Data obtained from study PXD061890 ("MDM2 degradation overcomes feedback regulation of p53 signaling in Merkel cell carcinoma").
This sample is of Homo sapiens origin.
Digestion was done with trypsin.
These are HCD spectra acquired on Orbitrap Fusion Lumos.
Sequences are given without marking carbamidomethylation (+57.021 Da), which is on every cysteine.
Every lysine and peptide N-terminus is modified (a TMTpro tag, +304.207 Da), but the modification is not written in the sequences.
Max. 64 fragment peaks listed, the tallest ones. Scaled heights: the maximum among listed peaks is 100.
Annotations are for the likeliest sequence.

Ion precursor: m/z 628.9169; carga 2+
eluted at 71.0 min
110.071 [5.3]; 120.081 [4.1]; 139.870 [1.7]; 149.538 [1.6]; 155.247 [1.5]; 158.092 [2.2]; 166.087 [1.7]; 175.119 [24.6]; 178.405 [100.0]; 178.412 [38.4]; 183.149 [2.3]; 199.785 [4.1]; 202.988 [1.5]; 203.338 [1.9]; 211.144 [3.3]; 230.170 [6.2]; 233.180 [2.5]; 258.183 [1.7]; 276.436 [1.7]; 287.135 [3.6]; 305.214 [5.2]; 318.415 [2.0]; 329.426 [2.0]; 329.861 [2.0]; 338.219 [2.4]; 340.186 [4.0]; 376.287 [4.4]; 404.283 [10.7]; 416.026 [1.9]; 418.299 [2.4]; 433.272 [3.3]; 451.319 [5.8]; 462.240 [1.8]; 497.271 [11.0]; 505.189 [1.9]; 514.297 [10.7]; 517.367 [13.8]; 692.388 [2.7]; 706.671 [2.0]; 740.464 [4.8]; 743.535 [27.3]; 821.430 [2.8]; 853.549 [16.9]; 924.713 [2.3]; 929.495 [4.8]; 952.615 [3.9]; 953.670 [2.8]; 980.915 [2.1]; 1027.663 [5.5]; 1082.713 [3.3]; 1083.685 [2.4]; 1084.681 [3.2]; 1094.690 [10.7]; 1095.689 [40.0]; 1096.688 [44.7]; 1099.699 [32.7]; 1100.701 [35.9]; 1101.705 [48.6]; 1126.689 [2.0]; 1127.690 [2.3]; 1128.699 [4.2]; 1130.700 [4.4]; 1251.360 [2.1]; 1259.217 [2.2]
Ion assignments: 175.12 y1 +R, 514.30 y4 +PLE, 740.46 y6 +LL, 853.55 y7 +L, 404.28 b1 +V, 517.37 b2 +L, 743.54 b4 +LL, 953.67 b6 +PL, 1082.71 b7 +E, 158.09 y1-NH3, 287.14 y2-NH3, 497.27 y4-NH3, 376.29 a1, 340.19 int PLE, 305.21 tag ion
Interpretation: VLLLPLER [95%]
Elemental formula: C53[13C]7H106N12[15N]2O14; Calculated monoisotopic mass: 1255.8188 Da; Mass error: +0.3 ppm; Backbone bonds with an ion: 5 of 7; Organism: Homo sapiens